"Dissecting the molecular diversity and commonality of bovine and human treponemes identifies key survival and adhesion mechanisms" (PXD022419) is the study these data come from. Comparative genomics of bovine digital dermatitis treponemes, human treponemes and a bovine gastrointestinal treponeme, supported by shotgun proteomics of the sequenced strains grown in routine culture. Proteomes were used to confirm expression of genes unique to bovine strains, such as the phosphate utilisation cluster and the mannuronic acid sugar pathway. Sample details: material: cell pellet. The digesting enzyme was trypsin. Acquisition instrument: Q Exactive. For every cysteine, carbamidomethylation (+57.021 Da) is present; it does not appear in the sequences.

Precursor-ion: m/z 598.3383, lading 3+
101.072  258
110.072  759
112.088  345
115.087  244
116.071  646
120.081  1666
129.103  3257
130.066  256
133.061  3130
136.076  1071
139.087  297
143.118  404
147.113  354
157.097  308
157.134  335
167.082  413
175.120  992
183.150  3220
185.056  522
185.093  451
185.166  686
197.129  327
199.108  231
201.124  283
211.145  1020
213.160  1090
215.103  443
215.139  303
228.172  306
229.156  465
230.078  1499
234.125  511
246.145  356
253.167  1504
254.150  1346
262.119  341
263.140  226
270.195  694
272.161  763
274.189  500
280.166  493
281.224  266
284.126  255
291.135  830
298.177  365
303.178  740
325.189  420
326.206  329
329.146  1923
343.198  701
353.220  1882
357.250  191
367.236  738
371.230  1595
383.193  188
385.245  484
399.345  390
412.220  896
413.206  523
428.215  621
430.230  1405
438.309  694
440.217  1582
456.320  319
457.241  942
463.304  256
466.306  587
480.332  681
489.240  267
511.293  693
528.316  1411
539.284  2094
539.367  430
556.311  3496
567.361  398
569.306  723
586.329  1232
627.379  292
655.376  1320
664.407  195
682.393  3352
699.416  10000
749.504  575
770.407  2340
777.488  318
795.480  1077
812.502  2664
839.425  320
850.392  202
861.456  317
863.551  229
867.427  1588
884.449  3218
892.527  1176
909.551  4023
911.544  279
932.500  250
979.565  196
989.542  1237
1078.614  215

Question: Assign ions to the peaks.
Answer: {"133.061": "y1", "246.145": "y2", "430.230": "y4", "586.329": "y5", "699.416": "y6", "812.502": "y7", "909.551": "y8", "228.172": "b2", "343.198": "b3", "457.241": "b4", "556.311": "b5", "655.376": "b6", "770.407": "b7", "884.449": "b8", "682.393": "b12++", "412.220": "y4-H2O", "413.206": "y4-NH3", "569.306": "y5-NH3", "795.480": "y7-NH3", "892.527": "y8-NH3", "211.145": "b2-NH3", "325.189": "b3-H2O", "440.217": "b4-NH3", "539.284": "b5-NH3", "867.427": "b8-NH3", "528.316": "a5", "627.379": "a6", "157.097": "int(PS-CO)", "167.082": "int(PS-H2O)", "185.093": "int(PS)", "201.124": "int(SL)", "215.103": "int(VD)", "230.078": "int(DN)", "270.195": "int(LR)", "280.166": "int(PSL-H2O)", "298.177": "int(PSL)", "329.146": "int(VDN)", "428.215": "int(VDNV)", "480.332": "int(PILR)", "112.088": "imm R-NH3"}

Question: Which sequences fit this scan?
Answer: {"KVDNVVDNPILRPSLN": "99%"}

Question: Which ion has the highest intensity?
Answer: What appears at m/z 699.416 is y6, namely the last 6 residues (LRPSLN), charge 1+.

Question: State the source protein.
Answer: 4-hydroxybutyryl-CoA dehydratase/vinylacetyl-CoA-Delta-isomerase (HMPREF9195_01869, A0AA87NQI7, Treponema medium), residues 26 to 41.

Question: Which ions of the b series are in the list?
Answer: b2, b3, b4, b5, b6, b7, b8 and b12.